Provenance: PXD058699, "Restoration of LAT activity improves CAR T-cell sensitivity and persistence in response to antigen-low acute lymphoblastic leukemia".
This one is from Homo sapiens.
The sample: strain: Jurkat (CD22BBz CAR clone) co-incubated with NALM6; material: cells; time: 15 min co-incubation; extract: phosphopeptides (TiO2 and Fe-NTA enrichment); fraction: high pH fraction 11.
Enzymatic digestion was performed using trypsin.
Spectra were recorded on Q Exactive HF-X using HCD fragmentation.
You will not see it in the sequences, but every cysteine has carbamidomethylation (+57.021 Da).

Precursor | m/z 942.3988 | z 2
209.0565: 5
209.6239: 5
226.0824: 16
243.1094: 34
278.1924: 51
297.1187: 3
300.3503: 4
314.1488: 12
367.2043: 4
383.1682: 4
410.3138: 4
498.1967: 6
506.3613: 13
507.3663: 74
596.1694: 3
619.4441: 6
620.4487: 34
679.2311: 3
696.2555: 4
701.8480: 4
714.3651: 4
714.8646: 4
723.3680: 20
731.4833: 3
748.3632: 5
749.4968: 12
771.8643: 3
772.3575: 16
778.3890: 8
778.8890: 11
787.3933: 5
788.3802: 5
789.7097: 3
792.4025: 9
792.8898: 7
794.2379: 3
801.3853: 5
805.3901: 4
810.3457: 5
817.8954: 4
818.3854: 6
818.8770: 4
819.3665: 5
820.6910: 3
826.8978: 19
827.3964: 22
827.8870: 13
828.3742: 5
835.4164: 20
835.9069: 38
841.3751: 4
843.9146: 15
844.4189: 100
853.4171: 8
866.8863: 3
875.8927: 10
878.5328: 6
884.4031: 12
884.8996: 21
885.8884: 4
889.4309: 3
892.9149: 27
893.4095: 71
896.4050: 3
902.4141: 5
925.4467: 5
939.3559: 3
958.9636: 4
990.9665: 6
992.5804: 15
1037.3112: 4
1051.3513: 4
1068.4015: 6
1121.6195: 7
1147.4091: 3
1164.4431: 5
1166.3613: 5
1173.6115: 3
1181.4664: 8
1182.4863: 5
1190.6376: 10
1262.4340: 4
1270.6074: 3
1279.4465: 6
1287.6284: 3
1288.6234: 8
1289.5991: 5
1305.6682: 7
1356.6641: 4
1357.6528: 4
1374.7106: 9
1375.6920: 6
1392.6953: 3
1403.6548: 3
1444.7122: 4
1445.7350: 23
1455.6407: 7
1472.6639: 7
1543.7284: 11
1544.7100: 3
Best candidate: NQAS(+79.97)DS(+79.97)ENEELPK(+4.03)PR(+6.02) (confidence 0.99)
PTMs: phosphorylation on S4, phosphorylation on S6, a SILAC label on K13 and a heavy SILAC label on R15
Monoisotopic mass: 1882.7745 Da
Precursor error: +4.6 ppm
Cleavages seen: 12 of 14
Neutral mass: 1882.783 Da
Residues the ladder does not order: N1-Q2, P14-R15
Annotation: 507.37 [y4] | 893.41 [precursor-H3PO4^2] | 278.19 [y2] | 243.11 [b2] | 620.45 [y5] | 226.08 [b2-NH3] | 772.36 [y13-H3PO4^2] | 992.58 [y8] | 314.15 [b3] | 749.50 [y6] | 1543.73 [y13-H3PO4] | 1190.64 [y10-H3PO4] | 1288.62 [y10] | 1472.66 [y12-H3PO4] | 1305.67 [y11-H3PO4] | 1121.62 [y9] | 1279.45 [b11-H3PO4] | 498.20 [b5-H3PO4] | 878.53 [y7] | 1166.36 [b10-H3PO4] | 410.31 [y3] | 383.17 [b4-H3PO4] | 1037.31 [b9-H3PO4] | 297.12 [b3-NH3] | 794.24 [b7-H3PO4] | 731.48 [y6-H2O] | 1270.61 [y10-H2O] | 1403.65 [y11] | 596.17 [b5]